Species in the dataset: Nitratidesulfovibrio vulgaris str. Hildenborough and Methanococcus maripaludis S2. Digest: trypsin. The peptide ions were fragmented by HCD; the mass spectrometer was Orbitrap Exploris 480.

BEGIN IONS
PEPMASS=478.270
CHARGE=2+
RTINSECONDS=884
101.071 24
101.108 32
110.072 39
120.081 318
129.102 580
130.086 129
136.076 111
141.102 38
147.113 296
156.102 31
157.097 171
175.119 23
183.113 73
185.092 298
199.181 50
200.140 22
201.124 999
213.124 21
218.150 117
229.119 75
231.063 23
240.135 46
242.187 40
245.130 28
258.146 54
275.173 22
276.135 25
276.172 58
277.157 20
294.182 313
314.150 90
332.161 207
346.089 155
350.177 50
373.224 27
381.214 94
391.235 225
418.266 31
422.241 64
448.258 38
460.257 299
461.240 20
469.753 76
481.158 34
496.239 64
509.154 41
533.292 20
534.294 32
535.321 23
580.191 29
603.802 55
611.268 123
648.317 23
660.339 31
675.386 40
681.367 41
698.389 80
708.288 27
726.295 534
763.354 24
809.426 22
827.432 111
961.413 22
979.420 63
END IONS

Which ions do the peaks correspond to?
101.07 [immonium Q] | 101.11 [a1] | 120.08 [immonium F] | 129.10 [y1-H2O] | 130.09 [y1-NH3] | 136.08 [immonium Y] | 147.11 [y1] | 240.14 [b2-H2O] | 258.15 [b2] | 275.17 [y2] | 422.24 [y3] | 469.75 [prec-NH3²⁺] | 534.29 [b4] | 535.32 [y4] | 681.37 [b5] | 698.39 [y5] | 809.43 [b6] | 827.43 [y6]

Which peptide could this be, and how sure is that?
KEYIFQK, near certain